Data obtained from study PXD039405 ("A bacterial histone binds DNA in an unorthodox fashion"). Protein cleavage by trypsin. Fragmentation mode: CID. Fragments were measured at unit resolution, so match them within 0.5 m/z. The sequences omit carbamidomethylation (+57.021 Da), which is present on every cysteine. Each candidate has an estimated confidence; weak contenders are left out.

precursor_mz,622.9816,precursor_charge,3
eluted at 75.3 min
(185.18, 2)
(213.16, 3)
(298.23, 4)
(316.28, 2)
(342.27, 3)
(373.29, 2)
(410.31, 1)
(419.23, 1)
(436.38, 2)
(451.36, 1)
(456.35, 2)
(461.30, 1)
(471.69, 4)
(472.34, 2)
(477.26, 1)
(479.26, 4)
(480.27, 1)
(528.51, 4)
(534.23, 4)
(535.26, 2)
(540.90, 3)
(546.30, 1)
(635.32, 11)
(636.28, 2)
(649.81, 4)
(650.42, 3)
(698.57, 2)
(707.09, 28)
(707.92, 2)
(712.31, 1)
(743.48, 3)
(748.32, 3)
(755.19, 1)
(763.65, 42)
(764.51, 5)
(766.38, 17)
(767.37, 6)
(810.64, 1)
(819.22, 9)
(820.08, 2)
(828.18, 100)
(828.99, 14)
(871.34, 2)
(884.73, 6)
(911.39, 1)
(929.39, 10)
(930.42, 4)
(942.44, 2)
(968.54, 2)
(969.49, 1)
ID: VLEINNEIAGASHEQSR 0.99
PTMs: none
Monoisotopic mass: 1865.9232 Da
Mass error: -0.1 ppm
Bond coverage: 7 of 16
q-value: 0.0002
Protein: Methyl-accepting transducer domain-containing protein (B9G79_17005, A0A1Z3NCH8)
Location: 402-418
Matched peaks: 185.18 -> a2; 213.16 -> b2; 342.27 -> b3; 373.29 -> y3-NH3; 528.51 -> y10++; 649.81 -> y12++; 707.09 -> y13++; 743.48 -> y6; 763.65 -> y14++; 819.22 -> y15-H2O++; 828.18 -> y15++; 884.73 -> y16++